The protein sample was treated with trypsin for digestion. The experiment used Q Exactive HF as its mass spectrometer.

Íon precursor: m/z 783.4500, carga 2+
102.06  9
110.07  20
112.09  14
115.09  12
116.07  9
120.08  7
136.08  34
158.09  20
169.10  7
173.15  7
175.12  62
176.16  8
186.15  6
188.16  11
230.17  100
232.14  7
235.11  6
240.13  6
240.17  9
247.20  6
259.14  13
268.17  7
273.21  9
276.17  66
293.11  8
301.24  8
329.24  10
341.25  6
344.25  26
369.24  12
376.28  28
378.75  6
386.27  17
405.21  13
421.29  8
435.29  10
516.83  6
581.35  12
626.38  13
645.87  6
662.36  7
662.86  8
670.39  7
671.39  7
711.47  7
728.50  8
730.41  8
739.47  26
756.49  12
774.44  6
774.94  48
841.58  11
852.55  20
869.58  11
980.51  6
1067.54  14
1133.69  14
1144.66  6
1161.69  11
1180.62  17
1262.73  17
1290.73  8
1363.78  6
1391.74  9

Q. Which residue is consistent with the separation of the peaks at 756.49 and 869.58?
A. The gap amounts to 113.09; the matching residue is leucine or isoleucine (L/I) at residue mass 113.08.

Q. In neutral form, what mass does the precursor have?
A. 1564.885 Da, i.e. (m/z − 1.00728) × 2.

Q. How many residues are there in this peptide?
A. Its length is 11 residues.

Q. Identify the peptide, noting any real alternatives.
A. [TMT6plex]-RISGLIYEETR
Estimated probability: 99%

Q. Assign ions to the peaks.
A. 175.12 [y1]; 276.17 [y2]; 405.21 [y3]; 980.51 [y8]; 1067.54 [y9]; 1180.62 [y10]; 386.27 [b1]; 756.49 [b5]; 378.75 [b5^2]; 869.58 [b6]; 435.29 [b6^2]; 516.83 [b7^2]; 1161.69 [b8]; 581.35 [b8^2]; 1290.73 [b9]; 645.87 [b9^2]; 158.09 [y1-17]; 259.14 [y2-17]; 626.38 [b4-17]; 739.47 [b5-17]; 852.55 [b6-17]; 1144.66 [b8-17]; 728.50 [a5]; 841.58 [a6]; 1133.69 [a8]; 1262.73 [a9]; 774.44 [precursor-18^2]; 774.94 [precursor-17^2]; 293.11 [internal-YE]; 102.06 [imm(E)]; 112.09 [imm(R-17)]; 136.08 [imm(Y)]; 230.17 [whole tag]

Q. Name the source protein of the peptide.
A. Histone H4 (H4c1, P62806), residues 46 to 56; number of other genes with the same peptide: 1.

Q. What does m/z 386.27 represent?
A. Peak m/z 386.27 -> b1: the first residue (R), charge 1+.